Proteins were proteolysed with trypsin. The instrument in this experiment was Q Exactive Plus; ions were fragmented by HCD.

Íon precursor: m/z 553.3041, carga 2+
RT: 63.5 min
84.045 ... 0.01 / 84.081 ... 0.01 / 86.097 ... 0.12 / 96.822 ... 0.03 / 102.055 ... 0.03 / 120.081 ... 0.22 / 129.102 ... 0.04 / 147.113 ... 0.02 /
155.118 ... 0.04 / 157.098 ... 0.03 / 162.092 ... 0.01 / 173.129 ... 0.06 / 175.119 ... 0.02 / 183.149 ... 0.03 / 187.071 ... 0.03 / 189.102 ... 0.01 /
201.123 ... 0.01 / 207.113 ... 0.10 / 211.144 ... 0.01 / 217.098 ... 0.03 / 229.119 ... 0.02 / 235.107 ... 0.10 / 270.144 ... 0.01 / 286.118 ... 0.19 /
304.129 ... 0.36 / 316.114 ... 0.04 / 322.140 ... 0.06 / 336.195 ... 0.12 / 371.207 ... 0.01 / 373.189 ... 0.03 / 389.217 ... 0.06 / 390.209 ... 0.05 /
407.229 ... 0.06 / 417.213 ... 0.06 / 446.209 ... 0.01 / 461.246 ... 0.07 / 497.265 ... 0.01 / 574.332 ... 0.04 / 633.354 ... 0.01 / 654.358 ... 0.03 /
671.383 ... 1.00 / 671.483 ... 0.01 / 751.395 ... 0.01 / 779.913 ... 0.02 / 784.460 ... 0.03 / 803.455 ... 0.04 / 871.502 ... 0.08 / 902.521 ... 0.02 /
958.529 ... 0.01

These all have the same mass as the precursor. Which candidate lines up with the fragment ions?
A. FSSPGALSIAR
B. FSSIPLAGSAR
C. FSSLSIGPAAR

Answer: B
Ion types: b and y; matched: 6 for A, 11 for B and 8 for C.

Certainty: high
What each peak is: immonium L/I = 86.097; immonium F = 120.081; int(SI-CO) = 173.129; y1 = 175.119; int(IP-CO) = 183.149; int(SI) = 201.123; a2 = 207.113; int(IP) = 211.144; b2-H2O = 217.098; b2 = 235.107; b3-H2O = 304.129; b3 = 322.140; y7++ = 336.195; y4 = 390.209; b4-H2O = 417.213; y5 = 461.246; y6 = 574.332; y7-NH3 = 654.358; y7 = 671.383; y8 = 784.460; y9 = 871.502; y10 = 958.529